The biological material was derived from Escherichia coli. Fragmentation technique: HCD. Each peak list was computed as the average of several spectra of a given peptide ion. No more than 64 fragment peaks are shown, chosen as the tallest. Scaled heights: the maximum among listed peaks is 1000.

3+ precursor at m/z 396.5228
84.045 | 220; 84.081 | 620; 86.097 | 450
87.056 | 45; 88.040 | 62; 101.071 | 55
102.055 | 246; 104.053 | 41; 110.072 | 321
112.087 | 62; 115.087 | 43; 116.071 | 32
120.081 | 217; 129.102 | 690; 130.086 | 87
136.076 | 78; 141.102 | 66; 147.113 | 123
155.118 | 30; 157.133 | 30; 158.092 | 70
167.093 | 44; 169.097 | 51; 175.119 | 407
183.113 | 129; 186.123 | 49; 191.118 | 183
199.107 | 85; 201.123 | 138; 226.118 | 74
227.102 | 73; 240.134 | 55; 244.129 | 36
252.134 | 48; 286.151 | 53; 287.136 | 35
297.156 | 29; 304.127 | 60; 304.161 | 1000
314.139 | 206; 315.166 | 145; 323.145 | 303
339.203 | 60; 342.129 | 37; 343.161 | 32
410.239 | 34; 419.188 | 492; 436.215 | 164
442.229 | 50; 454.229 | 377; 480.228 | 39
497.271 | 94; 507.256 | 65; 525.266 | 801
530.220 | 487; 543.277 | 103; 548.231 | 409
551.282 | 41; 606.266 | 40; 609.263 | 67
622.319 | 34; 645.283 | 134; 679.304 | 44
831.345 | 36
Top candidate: EVKDAPEDER (99%)
Modifications: none; Chemical formula: C48H78N14O21; Cleavages seen: 7 of 9; Protein: GTP pyrophosphokinase (relA, P0AG20); Protein positions: 162-171
Interpreted peaks:
- immonium E-H2O, 84.045
- immonium K-NH3, 84.081
- immonium D, 88.040
- a1, 102.055
- immonium R-NH3, 112.087
- internal AP-CO, 141.102
- y1-NH3, 158.092
- internal AP, 169.097
- y1, 175.119
- internal PE-CO, 199.107
- a2, 201.123
- internal PE, 227.102
- internal KD, 244.129
- y2-H2O, 286.151
- y2-NH3, 287.136
- y2, 304.161
- y5-H2O^2, 314.139
- internal KDA, 315.166
- y5^2, 323.145
- b3-H2O, 339.203
- internal PED, 342.129
- y3, 419.188
- b4-H2O, 454.229
- y8^2, 480.228
- b5-H2O, 525.266
- y4-H2O, 530.220
- b5, 543.277
- y4, 548.231
- b6-H2O, 622.319
- y5, 645.283
- y7, 831.345